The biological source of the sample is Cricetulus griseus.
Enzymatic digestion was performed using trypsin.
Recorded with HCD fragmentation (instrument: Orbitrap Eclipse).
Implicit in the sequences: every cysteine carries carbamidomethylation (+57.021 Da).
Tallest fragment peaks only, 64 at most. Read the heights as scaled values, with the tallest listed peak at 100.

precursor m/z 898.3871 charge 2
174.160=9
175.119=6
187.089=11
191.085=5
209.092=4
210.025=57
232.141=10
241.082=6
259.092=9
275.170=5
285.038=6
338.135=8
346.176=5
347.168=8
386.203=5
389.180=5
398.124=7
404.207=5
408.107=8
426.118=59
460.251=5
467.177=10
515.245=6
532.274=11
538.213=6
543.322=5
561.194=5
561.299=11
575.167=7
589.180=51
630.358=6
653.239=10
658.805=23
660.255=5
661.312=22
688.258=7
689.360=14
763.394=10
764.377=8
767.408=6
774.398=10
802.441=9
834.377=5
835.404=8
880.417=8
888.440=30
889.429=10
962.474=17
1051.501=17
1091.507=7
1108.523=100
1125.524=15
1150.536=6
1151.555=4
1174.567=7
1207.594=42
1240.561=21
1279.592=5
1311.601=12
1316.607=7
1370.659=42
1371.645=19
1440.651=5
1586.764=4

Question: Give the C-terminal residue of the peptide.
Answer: The residue is arginine (R).

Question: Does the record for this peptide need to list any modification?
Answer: No reportable modification.

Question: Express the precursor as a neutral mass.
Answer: Computed: 1794.760 Da. Method: (m/z − 1.00728) × 2.

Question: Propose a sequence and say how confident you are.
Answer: EPEEADYCIQTLDGR - very high

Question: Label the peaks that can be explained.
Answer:
1108.523	y9-NH3
1240.561	y10
962.474	y8
1125.524	y9
689.360	y6
1311.601	y11
561.299	y5
467.177	b4-H2O
232.141	y2
653.239	b6-H2O
802.441	y7
347.168	y3
338.135	b3-H2O
538.213	b5-H2O
175.119	y1
460.251	y4
1440.651	y12
209.092	b2-H2O